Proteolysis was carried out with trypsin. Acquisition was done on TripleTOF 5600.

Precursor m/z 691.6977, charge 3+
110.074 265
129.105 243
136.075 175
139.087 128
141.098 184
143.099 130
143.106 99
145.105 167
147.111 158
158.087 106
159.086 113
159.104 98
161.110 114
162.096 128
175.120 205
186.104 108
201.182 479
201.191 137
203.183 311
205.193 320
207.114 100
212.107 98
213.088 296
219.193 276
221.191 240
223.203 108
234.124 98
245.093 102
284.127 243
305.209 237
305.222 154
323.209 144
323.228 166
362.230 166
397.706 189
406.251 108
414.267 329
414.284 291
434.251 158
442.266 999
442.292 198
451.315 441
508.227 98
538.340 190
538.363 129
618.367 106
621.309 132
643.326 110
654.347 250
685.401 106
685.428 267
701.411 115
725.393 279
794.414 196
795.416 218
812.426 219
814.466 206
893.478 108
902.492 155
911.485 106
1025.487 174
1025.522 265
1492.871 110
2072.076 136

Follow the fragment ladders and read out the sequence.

Precursor record: m/z 691.6977 | charge 3+ | neutral mass 2072.071 Da.

y series from the C-terminal end, starting value H2O + H+ (19.018):
y1 451.315: +432.297 = K(+304.21)
y2 538.340: +87.025 = S
y3 685.428: +147.088 = F
y4 814.466: +129.038 = E
From the last y ion to the intact peptide (MH+): 1258.61 = an unresolved gap

Take a proton (1.007) as the start and read the b series from the N-terminus:
b1 442.266: +441.259 = H with the terminal +304.21
b3 654.347: +212.081 = perhaps D + P (order unknown)
b4 725.393: +71.046 = A
b5 812.426: +87.033 = S
b6 911.485: +99.059 = V
b7 1025.522: +114.037 = N

Given the precursor mass, the b ion at 1025.522 and the y ion at 814.466 break bonds that are 234.10 apart: perhaps A + Y, or F + S, or H + P (order unknown)

What the steps support is (+304.21)-H(212.081 Da)ASVN(234.10 Da)EFSK(+304.21); they leave the rest open.

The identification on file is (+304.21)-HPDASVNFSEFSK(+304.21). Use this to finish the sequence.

- PD: calculated 212.080, observed 212.081
- FS: calculated 234.100, observed 234.10
Calculated mass 2072.079 Da; observed 2072.071 Da.

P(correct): 0.99
Fragment ions: {"y1": 451.315, "y2": 538.340, "y3": 685.428, "y4": 814.466, "b1": 442.266, "b3": 654.347, "b4": 725.393, "b5": 812.426, "b6": 911.485, "b7": 1025.522, "b5-H2O": 794.414, "b5-H2O++": 397.706, "b6-H2O": 893.478, "b9-H2O++": 621.309, "a1": 414.284, "H immonium": 110.074, "tag ion": 305.209}